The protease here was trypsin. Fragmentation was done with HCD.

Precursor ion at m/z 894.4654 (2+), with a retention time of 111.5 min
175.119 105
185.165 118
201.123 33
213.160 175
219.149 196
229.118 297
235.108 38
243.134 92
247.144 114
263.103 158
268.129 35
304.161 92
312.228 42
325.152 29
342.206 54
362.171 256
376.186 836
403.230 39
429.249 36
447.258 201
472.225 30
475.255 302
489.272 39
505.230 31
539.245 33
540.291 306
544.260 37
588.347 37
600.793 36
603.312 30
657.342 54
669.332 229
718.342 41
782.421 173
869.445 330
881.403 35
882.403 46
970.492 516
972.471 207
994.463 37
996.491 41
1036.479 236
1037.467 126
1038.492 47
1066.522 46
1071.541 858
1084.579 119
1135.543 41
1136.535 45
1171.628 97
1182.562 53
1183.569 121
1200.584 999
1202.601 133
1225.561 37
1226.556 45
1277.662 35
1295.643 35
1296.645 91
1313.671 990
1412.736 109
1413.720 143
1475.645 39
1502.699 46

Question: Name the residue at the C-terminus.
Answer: R (arginine).

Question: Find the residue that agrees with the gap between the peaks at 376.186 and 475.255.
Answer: Subtraction gives 99.069, which matches the residue mass of valine (V) (99.068).

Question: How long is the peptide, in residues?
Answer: Peptide length = 15 residues.

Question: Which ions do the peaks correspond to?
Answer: [(175.119, "y1 +R"), (304.161, "y2 +E"), (403.230, "y3 +V"), (540.291, "y4 +H"), (669.332, "y5 +E"), (782.421, "y6 +I"), (869.445, "y7 +S"), (970.492, "y8 +T"), (1071.541, "y9 +T"), (1200.584, "y10 +E"), (600.793, "y10^2+"), (1313.671, "y11 +L"), (657.342, "y11^2+"), (1412.736, "y12 +V"), (229.118, "b2 +ID"), (376.186, "b3 +F"), (475.255, "b4 +V"), (1182.562, "y10-H2O"), (1183.569, "y10-NH3"), (1296.645, "y11-NH3"), (201.123, "a2"), (447.258, "a4"), (185.165, "int(VL-CO)"), (213.160, "int(VL)"), (219.149, "int(FV-CO)"), (235.108, "int(DF-CO)"), (243.134, "int(LE)"), (247.144, "int(FV)"), (263.103, "int(DF)"), (362.171, "int(DFV)"), (489.272, "int(FVLE)")]

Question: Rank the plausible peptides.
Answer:
1) IDFVLETTSIEHVER, probability 0.99

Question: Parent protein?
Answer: Threonine ammonia-lyase (AZI86_17625, A0A150WEK5, Bdellovibrio bacteriovorus), residues 380 to 394 (not unique: other genes encoding it, 1).

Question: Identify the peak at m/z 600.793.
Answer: That's y10^2+ at m/z 600.793, in other words the last 10 residues (ETTSIEHVER), charge 2+.